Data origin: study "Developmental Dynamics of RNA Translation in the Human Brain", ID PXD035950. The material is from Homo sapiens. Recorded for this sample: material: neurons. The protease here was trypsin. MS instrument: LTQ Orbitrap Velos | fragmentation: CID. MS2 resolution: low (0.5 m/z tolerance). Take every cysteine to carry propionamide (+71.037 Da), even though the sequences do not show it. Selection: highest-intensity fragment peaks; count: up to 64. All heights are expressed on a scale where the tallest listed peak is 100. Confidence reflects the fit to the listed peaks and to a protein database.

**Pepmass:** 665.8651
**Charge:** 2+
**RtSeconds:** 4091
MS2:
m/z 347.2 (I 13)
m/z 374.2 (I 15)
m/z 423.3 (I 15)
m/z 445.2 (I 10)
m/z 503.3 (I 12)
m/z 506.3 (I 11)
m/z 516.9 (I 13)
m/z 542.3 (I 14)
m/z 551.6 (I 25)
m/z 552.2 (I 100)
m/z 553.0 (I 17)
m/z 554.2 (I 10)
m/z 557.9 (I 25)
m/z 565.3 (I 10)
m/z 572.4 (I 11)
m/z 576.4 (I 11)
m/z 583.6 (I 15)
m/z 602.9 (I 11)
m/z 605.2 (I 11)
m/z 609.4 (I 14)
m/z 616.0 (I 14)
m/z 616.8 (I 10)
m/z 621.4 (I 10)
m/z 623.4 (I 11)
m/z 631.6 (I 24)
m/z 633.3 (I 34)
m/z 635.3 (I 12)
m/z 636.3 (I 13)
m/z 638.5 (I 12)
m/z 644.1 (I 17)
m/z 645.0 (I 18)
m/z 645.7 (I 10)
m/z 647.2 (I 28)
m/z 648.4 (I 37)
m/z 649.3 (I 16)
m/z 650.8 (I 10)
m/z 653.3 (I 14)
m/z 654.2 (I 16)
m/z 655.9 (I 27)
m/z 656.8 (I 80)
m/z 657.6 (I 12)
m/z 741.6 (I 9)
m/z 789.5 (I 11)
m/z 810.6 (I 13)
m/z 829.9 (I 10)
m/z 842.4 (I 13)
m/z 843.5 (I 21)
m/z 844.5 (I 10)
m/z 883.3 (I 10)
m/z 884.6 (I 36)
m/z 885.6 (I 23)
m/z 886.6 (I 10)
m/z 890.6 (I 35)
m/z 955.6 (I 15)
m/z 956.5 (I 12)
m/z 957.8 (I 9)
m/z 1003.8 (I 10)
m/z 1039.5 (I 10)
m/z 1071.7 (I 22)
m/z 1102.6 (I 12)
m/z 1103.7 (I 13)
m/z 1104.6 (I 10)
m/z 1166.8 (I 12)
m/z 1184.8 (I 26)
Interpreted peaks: [(503.3, "y4"), (631.6, "y5"), (789.5, "y7"), (890.6, "y8"), (1003.8, "y9"), (542.3, "b5"), (1071.7, "b10"), (1184.8, "b11"), (423.3, "b4-18"), (810.6, "b8-18"), (1166.8, "b11-18"), (656.8, "precursor-18^2+")]
Best candidate: IITITGTQDQIQ - firm
Molecular formula: C57H99N15O21
Monoisotopic mass: 1329.7140 Da
Matched intensity: 24%
Cleavages seen: 7 of 11
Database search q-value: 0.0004
Protein's organism: Homo sapiens